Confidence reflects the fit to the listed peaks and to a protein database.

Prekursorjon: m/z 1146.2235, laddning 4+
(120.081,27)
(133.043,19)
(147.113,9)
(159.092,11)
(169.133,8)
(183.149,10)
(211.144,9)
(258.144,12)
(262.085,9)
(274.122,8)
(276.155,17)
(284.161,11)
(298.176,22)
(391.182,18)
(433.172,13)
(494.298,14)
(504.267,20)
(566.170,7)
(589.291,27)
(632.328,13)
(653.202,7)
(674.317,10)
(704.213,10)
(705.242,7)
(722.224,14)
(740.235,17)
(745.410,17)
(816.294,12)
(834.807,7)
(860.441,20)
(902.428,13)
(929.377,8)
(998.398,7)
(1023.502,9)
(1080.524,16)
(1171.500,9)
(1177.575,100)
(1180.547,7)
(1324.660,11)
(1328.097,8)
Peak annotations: 120.081 (imm(F)) | 133.043 (imm(C(cam))) | 147.113 (y1) | 159.092 (imm(W)) | 183.149 (int PL-CO) | 211.144 (int PL) | 258.144 (y2-H2O) | 262.085 (b2) | 274.122 (int LC[Carbamidomethyl]) | 276.155 (y2) | 284.161 (int SPV) | 298.176 (int PLS) | 391.182 (y3) | 433.172 (int PGYD) | 494.298 (int PLSPV) | 504.267 (y4) | 566.170 (b5) | 589.291 (y10++) | 632.328 (y5) | 653.202 (b6) | 674.317 (int PGYDLQ) | 722.224 (b7-H2O) | 740.235 (b7) | 745.410 (y6) | 860.441 (y7) | 1023.502 (y8) | 1080.524 (y9) | 1177.575 (y10) | 1328.097 (y22++)
Candidate peptides:
#1 TC[Carbamidomethyl]SGC[Carbamidomethyl]SSPDNGGC[Carbamidomethyl]SQLC[Carbamidomethyl]VPLSPVSWEC[Carbamidomethyl]DC[Carbamidomethyl]FPGYDLQLDEK: strong, 90%
Mods: carbamidomethylation on C2, carbamidomethylation on C5, carbamidomethylation on C13, carbamidomethylation on C17, carbamidomethylation on C27 and carbamidomethylation on C29
Elemental formula: C189H285N51O70S6
Theoretical neutral mass: 4580.8634 Da
Mass error: +0.3 ppm
Cleavages seen: 15 of 39
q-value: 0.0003
Protein match: Pro-epidermal growth factor (EGF, P01133)
Location: 435-474
Taxon: Homo sapiens
Measured neutral mass: 4580.865 Da
Residues whose order the peaks leave open: T1-C2, S3-C5, P8-V18, P19-F30

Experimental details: The sample is from Homo sapiens. Experimental condition: material: urine; method: Orbitrap Exploris 480, FAIMS 3 compensation voltages, 180 min gradient. Digestion protease: trypsin. The method of fragmentation was HCD.